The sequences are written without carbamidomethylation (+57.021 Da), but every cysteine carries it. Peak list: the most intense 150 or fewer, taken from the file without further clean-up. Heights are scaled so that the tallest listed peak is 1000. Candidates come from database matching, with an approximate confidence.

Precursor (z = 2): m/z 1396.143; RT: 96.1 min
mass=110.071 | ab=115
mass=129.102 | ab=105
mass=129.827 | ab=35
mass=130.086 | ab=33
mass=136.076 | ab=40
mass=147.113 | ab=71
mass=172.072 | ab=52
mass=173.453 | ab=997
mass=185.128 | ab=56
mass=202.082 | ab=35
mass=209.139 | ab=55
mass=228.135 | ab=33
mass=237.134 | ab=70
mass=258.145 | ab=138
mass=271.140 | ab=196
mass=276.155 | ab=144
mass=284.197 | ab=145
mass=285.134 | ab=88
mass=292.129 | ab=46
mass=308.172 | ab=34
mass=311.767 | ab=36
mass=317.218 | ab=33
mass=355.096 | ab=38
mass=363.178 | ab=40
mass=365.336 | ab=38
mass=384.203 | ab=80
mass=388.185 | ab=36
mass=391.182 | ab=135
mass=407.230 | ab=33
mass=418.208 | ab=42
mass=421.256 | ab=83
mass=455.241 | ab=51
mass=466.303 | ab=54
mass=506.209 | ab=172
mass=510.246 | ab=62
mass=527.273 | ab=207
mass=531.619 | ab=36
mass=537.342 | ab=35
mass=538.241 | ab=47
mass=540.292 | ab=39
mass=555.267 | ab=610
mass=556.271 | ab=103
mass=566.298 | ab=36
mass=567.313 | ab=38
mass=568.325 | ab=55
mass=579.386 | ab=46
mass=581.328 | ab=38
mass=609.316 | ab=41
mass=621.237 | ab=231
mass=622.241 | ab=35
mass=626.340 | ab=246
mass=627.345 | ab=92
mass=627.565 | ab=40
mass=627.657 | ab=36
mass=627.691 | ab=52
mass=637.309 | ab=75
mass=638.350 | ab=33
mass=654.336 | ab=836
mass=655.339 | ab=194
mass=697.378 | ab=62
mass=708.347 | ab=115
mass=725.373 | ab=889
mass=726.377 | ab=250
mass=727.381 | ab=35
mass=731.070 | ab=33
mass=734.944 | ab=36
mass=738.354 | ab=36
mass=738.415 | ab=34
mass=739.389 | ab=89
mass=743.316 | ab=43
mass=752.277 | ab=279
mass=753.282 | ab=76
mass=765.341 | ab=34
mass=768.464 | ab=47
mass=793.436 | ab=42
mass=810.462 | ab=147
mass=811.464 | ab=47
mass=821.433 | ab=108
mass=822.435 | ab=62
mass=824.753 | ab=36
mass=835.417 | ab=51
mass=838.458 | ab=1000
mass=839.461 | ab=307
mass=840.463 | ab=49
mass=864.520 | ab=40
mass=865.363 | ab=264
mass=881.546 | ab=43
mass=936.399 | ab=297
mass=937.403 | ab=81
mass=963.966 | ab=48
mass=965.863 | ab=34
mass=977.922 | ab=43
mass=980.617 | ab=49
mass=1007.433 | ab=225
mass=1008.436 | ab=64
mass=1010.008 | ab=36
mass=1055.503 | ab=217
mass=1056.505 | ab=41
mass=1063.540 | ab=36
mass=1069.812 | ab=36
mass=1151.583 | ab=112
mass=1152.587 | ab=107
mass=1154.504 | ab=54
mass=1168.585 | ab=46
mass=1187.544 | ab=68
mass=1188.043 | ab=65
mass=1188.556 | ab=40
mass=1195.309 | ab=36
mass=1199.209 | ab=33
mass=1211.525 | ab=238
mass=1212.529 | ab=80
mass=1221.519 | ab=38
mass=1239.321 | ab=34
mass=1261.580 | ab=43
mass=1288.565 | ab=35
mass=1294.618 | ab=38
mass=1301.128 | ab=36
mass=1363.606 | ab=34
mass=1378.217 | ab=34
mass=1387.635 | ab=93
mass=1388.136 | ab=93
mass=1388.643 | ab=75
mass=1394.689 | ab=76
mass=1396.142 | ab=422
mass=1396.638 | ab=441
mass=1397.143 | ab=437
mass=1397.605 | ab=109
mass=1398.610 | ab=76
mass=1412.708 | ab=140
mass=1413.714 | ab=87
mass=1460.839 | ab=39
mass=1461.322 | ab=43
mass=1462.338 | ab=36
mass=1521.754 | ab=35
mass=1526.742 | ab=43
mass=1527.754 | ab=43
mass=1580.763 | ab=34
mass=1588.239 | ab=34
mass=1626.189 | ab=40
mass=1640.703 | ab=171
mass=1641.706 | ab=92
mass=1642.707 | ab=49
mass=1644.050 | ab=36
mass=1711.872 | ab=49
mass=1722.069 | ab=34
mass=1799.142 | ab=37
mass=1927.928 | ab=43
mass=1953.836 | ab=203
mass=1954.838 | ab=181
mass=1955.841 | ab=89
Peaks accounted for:
  110.071 imm. H
  129.102 y1-H2O
  130.086 y1-NH3
  147.113 y1
  172.072 b2
  185.128 internal-AL
  209.139 internal-HV-CO
  237.134 internal-HV
  258.145 y2-H2O
  271.140 b3
  276.155 y2
  284.197 internal-VAL
  285.134 internal-FH
  308.172 internal-HVA
  384.203 internal-VFH
  391.182 y3
  418.208 b4
  421.256 internal-HVAL
  455.241 internal-FHVA
  506.209 y4
  527.273 a5
  538.241 b5-NH3
  555.267 b5
  556.271 b5 M+1
  621.237 y5
  622.241 y5 M+1
  626.340 a6
  627.345 a6 M+1
  637.309 b6-NH3
  654.336 b6
  655.339 b6 M+1
  697.378 a7
  708.347 b7-NH3
  725.373 b7
  726.377 b7 M+1
  727.381 b7 M+2
  743.316 internal-PTDGWW
  752.277 y6
  753.282 y6 M+1
  810.462 a8
  811.464 a8 M+1
  821.433 b8-NH3
  822.435 b8-NH3 M+1
  838.458 b8
  839.461 b8 M+1
  840.463 b8 M+2
  865.363 y7
  936.399 y8
  937.403 y8 M+1
  963.966 b18++
  1007.433 y9
  1008.436 y9 M+1
  1151.583 b11
  1152.587 b11 M+1
  1154.504 y10
  1187.544 y21++
  1188.043 y21++ M+1
  1211.525 y11
  1212.529 y11 M+1
  1387.635 precursor-NH3++
  1388.136 precursor-NH3++ M+1
  1388.643 precursor-NH3++ M+2
  1396.142 precursor++
  1396.638 precursor++ M+1
  1397.143 precursor++ M+2
  1580.763 b14
  1640.703 y14
  1641.706 y14 M+1
  1642.707 y14 M+2
  1953.836 y17
  1954.838 y17 M+1
  1955.841 y17 M+2
Call: NGVFHVALPTDGWWGFAALMDDDEK, 0.99
Mods: none
Chemical formula: C128H179N31O38S
Monoisotopic mass: 2790.2748 Da
Intensity explained: 73%
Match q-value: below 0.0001
Protein: Periplasmic component of nickel/cobalt ECF transporter, NikK (SMUL_1631, A0AA86AMC1)

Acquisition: Species listed for the study: Sulfurospirillum multivorans and Sulfurospirillum cavolei NBRC 109482. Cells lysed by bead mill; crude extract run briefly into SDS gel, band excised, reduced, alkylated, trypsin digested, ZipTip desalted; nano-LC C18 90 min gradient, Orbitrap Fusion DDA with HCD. Conditions of this sample: material: cells; extract: crude extract, short SDS gel cleanup. Digest: trypsin. Mass spectrometer Orbitrap Fusion, fragmentation HCD.